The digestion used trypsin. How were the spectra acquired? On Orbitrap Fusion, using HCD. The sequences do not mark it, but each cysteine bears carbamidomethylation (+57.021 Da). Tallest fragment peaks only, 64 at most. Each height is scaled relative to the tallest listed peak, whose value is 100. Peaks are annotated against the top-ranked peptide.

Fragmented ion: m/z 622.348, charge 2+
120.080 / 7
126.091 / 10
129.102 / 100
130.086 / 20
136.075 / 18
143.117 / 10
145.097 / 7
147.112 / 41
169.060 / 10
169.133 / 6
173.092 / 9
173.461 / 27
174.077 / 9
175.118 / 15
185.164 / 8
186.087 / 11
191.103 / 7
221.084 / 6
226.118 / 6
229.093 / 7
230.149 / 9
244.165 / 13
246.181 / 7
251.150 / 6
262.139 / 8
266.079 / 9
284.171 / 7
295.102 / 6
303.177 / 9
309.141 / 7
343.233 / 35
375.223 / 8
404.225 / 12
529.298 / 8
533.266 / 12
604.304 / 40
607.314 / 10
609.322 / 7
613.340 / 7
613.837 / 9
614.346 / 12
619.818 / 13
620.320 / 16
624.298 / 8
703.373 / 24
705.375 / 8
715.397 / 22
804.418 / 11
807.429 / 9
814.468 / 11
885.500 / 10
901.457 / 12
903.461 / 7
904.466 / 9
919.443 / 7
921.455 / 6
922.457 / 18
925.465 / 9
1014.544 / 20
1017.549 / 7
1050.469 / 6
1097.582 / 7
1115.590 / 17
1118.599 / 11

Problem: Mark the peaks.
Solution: 147.112 [y1+ +K] | 375.223 [y3+ +VE] | 901.457 [y8+] | 1014.544 [y9+ +L] | 1115.590 [y10+ +T] | 230.149 [b2+ +KT] | 343.233 [b3+ +L] | 1097.582 [b10+] | 129.102 [y1-H2O+] | 130.086 [y1-NH3+] | 613.340 [p-H2O++] | 613.837 [p-NH3++]

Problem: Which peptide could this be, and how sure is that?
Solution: KTLPVNTDVEK (prob. 98%)